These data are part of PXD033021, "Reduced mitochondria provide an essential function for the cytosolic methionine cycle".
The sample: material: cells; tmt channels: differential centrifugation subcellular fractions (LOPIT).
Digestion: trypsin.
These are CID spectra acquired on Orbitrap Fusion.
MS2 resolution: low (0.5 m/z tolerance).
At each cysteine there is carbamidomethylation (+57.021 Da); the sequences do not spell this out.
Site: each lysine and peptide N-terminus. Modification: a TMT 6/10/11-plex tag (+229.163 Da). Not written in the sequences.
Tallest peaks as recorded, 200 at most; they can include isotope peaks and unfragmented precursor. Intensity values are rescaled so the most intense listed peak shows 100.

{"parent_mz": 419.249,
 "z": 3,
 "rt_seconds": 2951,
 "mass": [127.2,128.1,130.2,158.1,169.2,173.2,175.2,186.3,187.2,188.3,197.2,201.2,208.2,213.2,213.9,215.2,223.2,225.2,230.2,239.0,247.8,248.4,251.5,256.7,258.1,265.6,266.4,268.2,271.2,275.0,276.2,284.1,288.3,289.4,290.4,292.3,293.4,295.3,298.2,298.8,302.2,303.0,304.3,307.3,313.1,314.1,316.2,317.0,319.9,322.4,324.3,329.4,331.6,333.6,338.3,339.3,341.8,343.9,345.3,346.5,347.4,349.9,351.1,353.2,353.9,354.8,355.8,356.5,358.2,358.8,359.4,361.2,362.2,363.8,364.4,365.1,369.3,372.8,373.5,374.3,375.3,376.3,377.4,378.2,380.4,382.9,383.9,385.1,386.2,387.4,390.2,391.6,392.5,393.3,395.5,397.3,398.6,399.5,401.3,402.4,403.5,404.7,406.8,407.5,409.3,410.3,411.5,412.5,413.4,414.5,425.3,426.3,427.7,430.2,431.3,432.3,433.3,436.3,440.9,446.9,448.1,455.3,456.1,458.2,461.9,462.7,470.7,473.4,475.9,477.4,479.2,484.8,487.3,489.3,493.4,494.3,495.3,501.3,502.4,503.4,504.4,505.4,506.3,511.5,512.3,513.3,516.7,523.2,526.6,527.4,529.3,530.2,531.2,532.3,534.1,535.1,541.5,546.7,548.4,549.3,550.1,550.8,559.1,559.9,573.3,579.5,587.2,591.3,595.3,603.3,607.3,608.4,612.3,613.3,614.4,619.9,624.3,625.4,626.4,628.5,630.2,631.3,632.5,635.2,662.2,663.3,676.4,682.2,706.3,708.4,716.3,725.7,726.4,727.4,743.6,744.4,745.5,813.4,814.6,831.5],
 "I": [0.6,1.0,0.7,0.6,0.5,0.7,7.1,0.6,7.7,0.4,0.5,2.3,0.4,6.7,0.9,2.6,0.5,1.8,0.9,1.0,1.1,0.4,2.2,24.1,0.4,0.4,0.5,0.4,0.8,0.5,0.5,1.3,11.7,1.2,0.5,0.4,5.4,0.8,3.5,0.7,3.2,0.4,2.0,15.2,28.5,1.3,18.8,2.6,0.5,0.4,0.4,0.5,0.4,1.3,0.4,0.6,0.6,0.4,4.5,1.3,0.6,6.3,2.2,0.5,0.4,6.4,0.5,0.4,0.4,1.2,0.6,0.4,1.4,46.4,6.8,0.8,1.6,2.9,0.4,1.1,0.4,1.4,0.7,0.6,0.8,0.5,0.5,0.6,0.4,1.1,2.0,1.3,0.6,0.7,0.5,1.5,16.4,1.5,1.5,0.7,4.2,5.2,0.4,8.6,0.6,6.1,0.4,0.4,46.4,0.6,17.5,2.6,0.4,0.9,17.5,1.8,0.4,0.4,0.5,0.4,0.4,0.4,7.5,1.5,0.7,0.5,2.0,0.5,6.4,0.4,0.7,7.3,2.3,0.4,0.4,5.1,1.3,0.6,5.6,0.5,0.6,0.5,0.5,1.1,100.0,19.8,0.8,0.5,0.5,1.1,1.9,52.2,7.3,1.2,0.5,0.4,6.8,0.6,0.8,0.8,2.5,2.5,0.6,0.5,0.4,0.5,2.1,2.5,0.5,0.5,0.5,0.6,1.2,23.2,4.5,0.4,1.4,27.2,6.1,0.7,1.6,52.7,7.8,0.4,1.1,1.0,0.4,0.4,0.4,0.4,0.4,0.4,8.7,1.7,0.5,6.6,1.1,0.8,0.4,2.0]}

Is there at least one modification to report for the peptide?
Negative.

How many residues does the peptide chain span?
It contains 10 residues.

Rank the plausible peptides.
SGGVTISHLR
How sure: 99%

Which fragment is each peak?
- 175.2: y1
- 288.3: y2
- 425.3: y3
- 512.3: y4
- 256.7: y4^2
- 625.4: y5
- 313.1: y5^2
- 726.4: y6
- 363.8: y6^2
- 431.3: b3
- 530.2: b4
- 631.3: b5
- 316.2: b5^2
- 744.4: b6
- 372.8: b6^2
- 484.8: b8^2
- 494.3: y4-H2O
- 613.3: b5-H2O
- 307.3: b5-H2O^2
- 407.5: b7-H2O^2
- 426.3: y3 13C
- 432.3: b3 13C
- 495.3: y4-H2O 13C
- 513.3: y4 13C
- 531.2: b4 13C
- 614.4: b5-H2O 13C
- 626.4: y5 13C
- 632.5: b5 13C
- 727.4: y6 13C
- 745.5: b6 13C

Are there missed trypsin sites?
Zero.

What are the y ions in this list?
y1, y2, y3, y4, y5 and y6.